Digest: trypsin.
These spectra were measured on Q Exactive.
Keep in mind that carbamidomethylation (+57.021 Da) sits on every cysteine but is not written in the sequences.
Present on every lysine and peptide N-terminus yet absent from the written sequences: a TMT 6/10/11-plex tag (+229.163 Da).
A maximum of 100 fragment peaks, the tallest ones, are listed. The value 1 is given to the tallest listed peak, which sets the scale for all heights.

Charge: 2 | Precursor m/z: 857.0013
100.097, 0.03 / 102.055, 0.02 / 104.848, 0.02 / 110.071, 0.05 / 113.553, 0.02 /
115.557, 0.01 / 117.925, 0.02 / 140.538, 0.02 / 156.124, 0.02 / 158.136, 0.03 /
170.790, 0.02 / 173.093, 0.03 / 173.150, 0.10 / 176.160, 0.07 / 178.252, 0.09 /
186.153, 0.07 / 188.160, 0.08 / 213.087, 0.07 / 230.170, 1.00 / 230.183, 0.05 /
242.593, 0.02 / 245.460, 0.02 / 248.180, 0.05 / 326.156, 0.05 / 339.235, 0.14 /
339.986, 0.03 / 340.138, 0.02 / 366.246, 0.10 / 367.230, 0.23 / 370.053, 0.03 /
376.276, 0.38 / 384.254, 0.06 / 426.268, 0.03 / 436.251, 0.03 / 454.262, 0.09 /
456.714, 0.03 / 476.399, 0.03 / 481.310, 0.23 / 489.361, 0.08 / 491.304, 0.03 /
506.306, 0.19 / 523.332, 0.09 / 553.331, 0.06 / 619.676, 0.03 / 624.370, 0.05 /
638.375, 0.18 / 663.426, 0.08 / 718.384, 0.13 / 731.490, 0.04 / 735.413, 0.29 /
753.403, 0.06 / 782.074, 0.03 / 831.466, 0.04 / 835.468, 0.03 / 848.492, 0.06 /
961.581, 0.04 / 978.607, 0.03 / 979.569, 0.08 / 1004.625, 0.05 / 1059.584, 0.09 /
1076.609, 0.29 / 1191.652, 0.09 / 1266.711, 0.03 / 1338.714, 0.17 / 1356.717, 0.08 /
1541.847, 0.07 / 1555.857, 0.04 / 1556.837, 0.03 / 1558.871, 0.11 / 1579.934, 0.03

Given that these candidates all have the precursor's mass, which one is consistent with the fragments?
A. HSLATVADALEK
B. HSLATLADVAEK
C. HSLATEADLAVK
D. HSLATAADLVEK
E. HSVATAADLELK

Candidate E.

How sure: 0.99
Annotation: imm. E = 102.055 | imm. H = 110.071 | whole tag = 230.170 | a1 = 339.235 | b1 = 367.230 | y1 = 376.276 | a2 = 426.268 | b2-H2O = 436.251 | b2 = 454.262 | y2 = 489.361 | b3 = 553.331 | b4 = 624.370 | y4 = 731.490 | p-NH3^2 = 848.492